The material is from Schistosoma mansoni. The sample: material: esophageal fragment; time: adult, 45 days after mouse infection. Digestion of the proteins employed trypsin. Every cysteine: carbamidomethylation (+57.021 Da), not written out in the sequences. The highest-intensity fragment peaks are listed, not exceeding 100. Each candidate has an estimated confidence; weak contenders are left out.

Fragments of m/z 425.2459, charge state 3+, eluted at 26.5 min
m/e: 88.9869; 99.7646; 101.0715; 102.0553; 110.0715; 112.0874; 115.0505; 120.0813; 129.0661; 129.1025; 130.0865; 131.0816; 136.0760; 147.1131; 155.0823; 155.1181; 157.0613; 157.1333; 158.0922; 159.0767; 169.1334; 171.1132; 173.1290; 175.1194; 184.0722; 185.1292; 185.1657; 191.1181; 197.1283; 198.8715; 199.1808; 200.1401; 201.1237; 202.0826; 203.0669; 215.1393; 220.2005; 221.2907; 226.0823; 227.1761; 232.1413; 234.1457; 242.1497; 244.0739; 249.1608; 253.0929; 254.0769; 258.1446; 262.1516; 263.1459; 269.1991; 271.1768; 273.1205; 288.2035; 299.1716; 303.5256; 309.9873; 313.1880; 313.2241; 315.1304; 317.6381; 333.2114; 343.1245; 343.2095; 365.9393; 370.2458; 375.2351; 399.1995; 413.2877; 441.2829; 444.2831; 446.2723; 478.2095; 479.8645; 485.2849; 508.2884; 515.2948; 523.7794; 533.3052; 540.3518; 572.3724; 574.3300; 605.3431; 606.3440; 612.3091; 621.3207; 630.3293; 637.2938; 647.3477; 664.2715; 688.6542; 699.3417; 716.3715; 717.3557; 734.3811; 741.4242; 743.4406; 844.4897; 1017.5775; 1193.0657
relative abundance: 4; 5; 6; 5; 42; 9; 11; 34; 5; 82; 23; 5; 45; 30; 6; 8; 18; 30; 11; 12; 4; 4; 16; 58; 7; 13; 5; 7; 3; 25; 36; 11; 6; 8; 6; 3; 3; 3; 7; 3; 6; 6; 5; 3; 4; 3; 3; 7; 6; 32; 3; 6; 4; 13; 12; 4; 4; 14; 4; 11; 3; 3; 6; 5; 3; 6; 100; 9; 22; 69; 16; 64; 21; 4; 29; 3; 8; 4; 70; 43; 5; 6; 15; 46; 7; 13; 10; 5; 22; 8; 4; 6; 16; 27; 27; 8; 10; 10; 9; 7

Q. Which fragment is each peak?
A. 175.1194 (y1 +R), 288.2035 (y2 +I), 375.2351 (y3 +S), 446.2723 (y4 +A), 533.3052 (y5 +S), 647.3477 (y6 +N), 734.3811 (y7 +S), 313.2241 (b3 +KLA), 370.2458 (b4 +G), 441.2829 (b5 +A), 540.3518 (b6 +V), 741.4242 (b8 +SN), 158.0922 (y1-NH3), 271.1768 (y2-NH3), 515.2948 (y5-H2O), 716.3715 (y7-H2O), 717.3557 (y7-NH3), 413.2877 (a5), 242.1497 (internal-LAG), 258.1446 (internal-AVS), 273.1205 (internal-NSA), 299.1716 (internal-AGAV), 313.1880 (internal-LAGA), 112.0874 (immonium R-NH3)

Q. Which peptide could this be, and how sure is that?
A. KLAGAVSNSASIR
Reliability: 0.99

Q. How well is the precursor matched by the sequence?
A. The calculated m/z equals 425.2456; accordingly, the error equals +0.7 ppm.

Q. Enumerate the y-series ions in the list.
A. y1, y2, y3, y4, y5, y6 and y7.